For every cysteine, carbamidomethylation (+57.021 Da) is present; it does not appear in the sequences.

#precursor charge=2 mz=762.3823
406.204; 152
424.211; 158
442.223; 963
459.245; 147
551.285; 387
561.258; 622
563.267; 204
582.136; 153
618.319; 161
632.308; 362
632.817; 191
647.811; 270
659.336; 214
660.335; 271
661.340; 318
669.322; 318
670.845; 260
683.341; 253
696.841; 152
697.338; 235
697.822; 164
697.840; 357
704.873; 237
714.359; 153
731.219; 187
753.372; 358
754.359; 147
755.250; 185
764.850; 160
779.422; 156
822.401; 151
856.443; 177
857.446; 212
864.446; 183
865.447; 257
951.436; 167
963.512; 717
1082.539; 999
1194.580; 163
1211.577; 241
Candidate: PSKEPEPVVHYEI (0.99)
Mods: none; Formula: C70H106N16O22; Explained intensity: 56%; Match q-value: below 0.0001; Specificity: one end was not made by the enzyme; Residues the ladder does not order: P1-K3, P5-E6, P7-V8
Ions assigned: y_3 +YEI at 424.21; y_4 +H at 561.26; y_5 +V at 660.34; y_7 +PV at 856.44; y_9 +PE at 1082.54; y_10 +E at 1211.58; b_4 at 442.22; b_8 at 864.45; b_9 +V at 963.51; b_11++ +HY at 632.31; b_12++ +E at 696.84; y_3-H2O at 406.20; y_11-H2O++ at 661.34; p-H2O++ at 753.37; b_12++ 13C at 697.34; b_12++ 13C2 at 697.84

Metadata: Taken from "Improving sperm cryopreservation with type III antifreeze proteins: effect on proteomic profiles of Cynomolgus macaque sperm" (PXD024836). Recorded for this sample: organism: Macaca fascicularis; material: sperm. Cleavage enzyme: trypsin. Measurements were performed with timsTOF Pro as the instrument.